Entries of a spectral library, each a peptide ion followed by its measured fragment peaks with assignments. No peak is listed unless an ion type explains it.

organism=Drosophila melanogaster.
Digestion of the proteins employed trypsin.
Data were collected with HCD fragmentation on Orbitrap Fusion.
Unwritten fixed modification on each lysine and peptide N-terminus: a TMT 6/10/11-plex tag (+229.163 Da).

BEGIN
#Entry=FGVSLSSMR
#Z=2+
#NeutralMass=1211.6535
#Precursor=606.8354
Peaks
	158.093 [14] "y1-NH3"
	175.119 [62] "y1"
	230.170 [100] "whole tag"
	289.133 [16] "y2-NH3"
	349.244 [15] "a1"
	377.239 [17] "b1"
	434.260 [18] "b2"
	533.329 [26] "b3"
	597.829 [16] "precursor-H2O 2+"
	620.361 [44] "b4"
	680.340 [15] "y6"
	733.446 [20] "b5"
	820.478 [25] "b6"
	836.430 [39] "y8"
	889.500 [43] "b7-H2O"
	907.508 [20] "b7"
END
Confidence: 99%

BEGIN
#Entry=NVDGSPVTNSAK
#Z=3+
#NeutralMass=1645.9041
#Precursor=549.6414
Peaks
	169.134 [13] "int. PV-CO"
	197.128 [5] "int. PV"
	216.098 [7] "int. TN"
	230.170 [19] "whole tag"
	280.165 [6] "int. PVT-H2O"
	298.176 [5] "int. PVT"
	344.213 [13] "b1"
	376.275 [49] "y1"
	415.286 [6] "a2"
	443.281 [22] "b2"
	447.313 [42] "y2"
	516.334 [5] "y3-H2O"
	534.345 [41] "y3"
	558.308 [32] "b3"
	615.330 [26] "b4"
	630.377 [4] "y4-H2O"
	631.360 [11] "y4-NH3"
	648.388 [29] "y4"
	674.367 [24] "a5"
	684.351 [51] "b5-H2O"
	702.362 [100] "b5"
	731.425 [6] "y5-H2O"
	732.408 [17] "y5-NH3"
	749.435 [33] "y5"
	799.415 [3] "b6"
	848.505 [3] "y6"
	870.489 [13] "a7"
	898.483 [18] "b7"
	981.520 [4] "b8-H2O"
END
Confidence: 99%

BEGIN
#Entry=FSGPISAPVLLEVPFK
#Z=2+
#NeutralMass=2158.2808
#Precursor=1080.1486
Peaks
	169.134 [5] "int. PV-CO"
	197.128 [7] "int. PV"
	230.170 [42] "whole tag"
	310.212 [10] "int. PVL"
	349.244 [10] "a1"
	376.276 [27] "y1"
	377.238 [18] "b1"
	423.296 [4] "int. PVLL"
	436.275 [5] "a2"
	464.271 [16] "b2"
	521.292 [20] "b3"
	523.344 [6] "y2"
	552.339 [9] "int. PVLLE"
	618.345 [6] "b4"
	620.397 [100] "y3"
	651.407 [3] "int. PVLLEV"
	703.434 [18] "a5"
	719.466 [18] "y4"
	731.429 [21] "b5"
	790.466 [7] "a6"
	800.451 [9] "b6-H2O"
	818.461 [35] "b6"
	848.508 [7] "y5"
	861.503 [9] "a7"
	871.488 [10] "b7-H2O"
	889.498 [39] "b7"
	961.592 [6] "y6"
	1057.624 [3] "a9"
	1074.677 [3] "y7"
	1085.619 [12] "b9"
	1198.703 [8] "b10"
	1270.798 [7] "y9"
	1271.801 [7] "y9 M+1"
	1311.788 [4] "b11"
	1312.791 [5] "b11 M+1"
	1440.830 [7] "b12"
	1441.833 [9] "b12 M+1"
END
Confidence: 99%

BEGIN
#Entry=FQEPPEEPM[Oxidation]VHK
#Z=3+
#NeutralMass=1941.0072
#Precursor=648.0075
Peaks
	230.170 [64] "whole tag"
	257.171 [34] "y2 2+"
	376.275 [100] "y1"
	377.238 [11] "b1"
	396.750 [12] "y5-CH4SO 2+"
	428.749 [7] "y5 2+"
	453.198 [9] "int. EPPE"
	505.297 [22] "b2"
	513.334 [86] "y2"
	606.345 [15] "a3"
	612.403 [15] "y3"
	634.340 [71] "b3"
	731.393 [10] "b4"
	792.493 [14] "y5-CH4SO"
	957.487 [12] "b6"
	1086.530 [14] "b7"
END
Confidence: 99%

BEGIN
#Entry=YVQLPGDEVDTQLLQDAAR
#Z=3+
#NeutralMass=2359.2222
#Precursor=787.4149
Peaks
	175.119 [15] "y1"
	217.082 [6] "int. DT"
	230.114 [6] "int. TQ"
	230.170 [13] "whole tag"
	242.150 [3] "int. QL"
	245.077 [7] "int. DE"
	246.156 [6] "y2"
	270.109 [36] "int. PGD"
	317.193 [29] "y3"
	365.239 [6] "a1"
	393.234 [20] "b1"
	399.151 [30] "int. PGDE"
	432.220 [13] "y4"
	464.307 [4] "a2"
	492.302 [30] "b2"
	498.220 [5] "int. PGDEV"
	543.253 [5] "y5-NH3"
	560.279 [22] "y5"
	592.366 [9] "a3"
	613.247 [11] "int. PGDEVD"
	620.361 [100] "b3"
	673.364 [36] "y6"
	705.451 [15] "a4"
	733.446 [88] "b4"
	897.480 [5] "y8-NH3"
	914.507 [9] "y8"
	1002.547 [12] "b7"
	1015.555 [14] "y9"
	1112.571 [3] "y10-H2O"
	1113.568 [4] "y10-H2O M+1"
	1130.582 [20] "y10"
	1131.586 [30] "b8"
	1229.650 [4] "y11"
	1230.655 [7] "b9"
END
Confidence: 99%